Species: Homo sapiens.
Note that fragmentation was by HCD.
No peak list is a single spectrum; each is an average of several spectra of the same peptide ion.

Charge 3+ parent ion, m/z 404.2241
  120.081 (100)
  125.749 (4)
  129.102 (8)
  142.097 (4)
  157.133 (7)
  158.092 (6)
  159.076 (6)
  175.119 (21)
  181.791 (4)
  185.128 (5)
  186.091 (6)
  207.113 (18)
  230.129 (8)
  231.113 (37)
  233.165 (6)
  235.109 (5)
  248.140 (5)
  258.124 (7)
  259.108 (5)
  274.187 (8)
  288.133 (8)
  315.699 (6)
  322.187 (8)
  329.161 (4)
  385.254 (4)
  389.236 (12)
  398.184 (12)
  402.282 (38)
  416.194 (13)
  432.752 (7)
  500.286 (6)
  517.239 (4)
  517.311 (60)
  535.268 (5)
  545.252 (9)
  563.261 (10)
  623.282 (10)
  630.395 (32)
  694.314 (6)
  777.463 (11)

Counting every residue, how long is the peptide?
Its length is 10 residues.

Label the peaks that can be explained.
175.119: y1 +R; 274.187: y2 +V; 402.282: y3 +K; 517.311: y4 +D; 630.395: y5 +I; 315.699: y5^2; 777.463: y6 +F; 389.236: y6^2; 432.752: y7^2 +S; 158.092: y1-NH3; 385.254: y3-NH3; 500.286: y4-NH3; 258.124: b2-H2O; 259.108: b2-NH3; 329.161: b3-H2O; 416.194: b4-H2O; 563.261: b5-H2O; 248.140: a2; 159.076: internal AS; 207.113: internal SF-CO; 235.109: internal SF; 120.081: imm F

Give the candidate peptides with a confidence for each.
QFASFIDKVR
Probability: 99%

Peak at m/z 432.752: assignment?
m/z 432.752 = y7^2; the last 7 residues (SFIDKVR), charge 2+.

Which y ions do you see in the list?
y1, y2, y3, y4, y5, y6 and y7.

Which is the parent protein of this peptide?
Keratin, type II cytoskeletal 78 (KRT78, Q8N1N4), residues 121 to 130; number of other genes with the same peptide: 1.

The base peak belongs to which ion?
m/z 120.081, ion imm F, the immonium ion of phenylalanine.